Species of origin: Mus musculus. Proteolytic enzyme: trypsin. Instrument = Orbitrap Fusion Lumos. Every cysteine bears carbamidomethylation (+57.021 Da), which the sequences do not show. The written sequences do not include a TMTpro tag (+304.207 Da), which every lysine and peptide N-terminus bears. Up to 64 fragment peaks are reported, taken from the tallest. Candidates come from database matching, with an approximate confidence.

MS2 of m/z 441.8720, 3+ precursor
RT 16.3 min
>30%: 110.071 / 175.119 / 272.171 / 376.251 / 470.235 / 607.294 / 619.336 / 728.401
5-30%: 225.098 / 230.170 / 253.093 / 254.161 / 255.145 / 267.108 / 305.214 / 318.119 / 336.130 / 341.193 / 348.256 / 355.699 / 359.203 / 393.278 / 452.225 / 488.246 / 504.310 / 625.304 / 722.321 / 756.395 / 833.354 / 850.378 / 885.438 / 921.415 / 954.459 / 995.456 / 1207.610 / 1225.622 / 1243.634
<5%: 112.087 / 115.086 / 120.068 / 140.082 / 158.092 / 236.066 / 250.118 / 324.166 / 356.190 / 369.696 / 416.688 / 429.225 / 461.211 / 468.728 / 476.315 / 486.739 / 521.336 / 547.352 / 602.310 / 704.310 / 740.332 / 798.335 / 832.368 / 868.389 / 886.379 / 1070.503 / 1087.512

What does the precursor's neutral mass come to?
Evaluating 3 × (m/z − 1.00728) gives 1322.594 Da.

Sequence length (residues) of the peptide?
It contains 8 residues.

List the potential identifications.
* AQDHES(+79.97)PR, 0.99

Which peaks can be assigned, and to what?
ion	m/z
y1	175.119
y2	272.171
b1	376.251
b2	504.310
b3	619.336
b4	756.395
b5	885.438
y1-NH3	158.092
y2-H2O	254.161
y2-NH3	255.145
y3-H3PO4	341.193
y4-H3PO4	470.235
y5-H3PO4	607.294
y6-H3PO4	722.321
y7-H3PO4	850.378
b3-NH3	602.310
b4-H2O^2+	369.696
b6-H3PO4	954.459
a1	348.256
a2	476.315
a4	728.401
int. DH-CO	225.098
int. DH	253.093
int. HE	267.108
Imm-H	110.071
Imm-R-NH3	112.087
cleaved tag	305.214

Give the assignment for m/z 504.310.
m/z 504.310, ion b2, the first 2 residues (AQ), charge 1+.

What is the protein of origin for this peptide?
Isoform 3 of Sorbin and SH3 domain-containing protein 2 (Sorbs2, Q3UTJ2-3), residues 370 to 377 (shared; other genes: 2).

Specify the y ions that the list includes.
y1 and y2.